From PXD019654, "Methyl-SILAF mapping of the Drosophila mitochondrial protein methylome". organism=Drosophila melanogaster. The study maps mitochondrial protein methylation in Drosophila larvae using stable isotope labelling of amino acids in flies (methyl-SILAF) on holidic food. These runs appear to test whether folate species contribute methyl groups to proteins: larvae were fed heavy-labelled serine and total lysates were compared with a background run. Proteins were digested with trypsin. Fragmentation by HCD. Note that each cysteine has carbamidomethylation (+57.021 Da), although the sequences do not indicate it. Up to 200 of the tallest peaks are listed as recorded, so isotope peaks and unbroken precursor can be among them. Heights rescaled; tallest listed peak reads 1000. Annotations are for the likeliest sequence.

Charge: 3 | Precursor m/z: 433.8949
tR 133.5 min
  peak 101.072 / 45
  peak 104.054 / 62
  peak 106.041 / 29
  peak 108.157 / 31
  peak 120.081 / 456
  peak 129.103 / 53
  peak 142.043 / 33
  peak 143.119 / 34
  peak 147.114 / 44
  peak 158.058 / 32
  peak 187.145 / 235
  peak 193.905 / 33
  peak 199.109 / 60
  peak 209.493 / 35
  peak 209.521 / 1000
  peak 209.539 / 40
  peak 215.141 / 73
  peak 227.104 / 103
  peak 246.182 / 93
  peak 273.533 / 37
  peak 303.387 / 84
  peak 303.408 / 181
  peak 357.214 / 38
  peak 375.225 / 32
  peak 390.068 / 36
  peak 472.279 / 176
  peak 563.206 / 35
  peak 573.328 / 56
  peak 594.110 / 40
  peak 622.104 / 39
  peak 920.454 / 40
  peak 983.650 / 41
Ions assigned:
y1: 147.114
y2: 246.182
y3: 375.225
y4: 472.279
y5: 573.328
b2: 215.141
y1-H2O: 129.103
y3-H2O: 357.214
y8-H2O: 920.454
a2: 187.145
M immonium: 104.054
F immonium: 120.081
Interpretation: TLFSMFTPEVK (very strong)
Modifications: none
Explained intensity: 41%
Cleavages seen: 6 of 10
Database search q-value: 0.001
Protein: Isochorismatase domain-containing protein 1 (Dmel\CG3663, Q9W127)
Residues: 81-91
Stretches of unproven order: T1-L2, F3-F6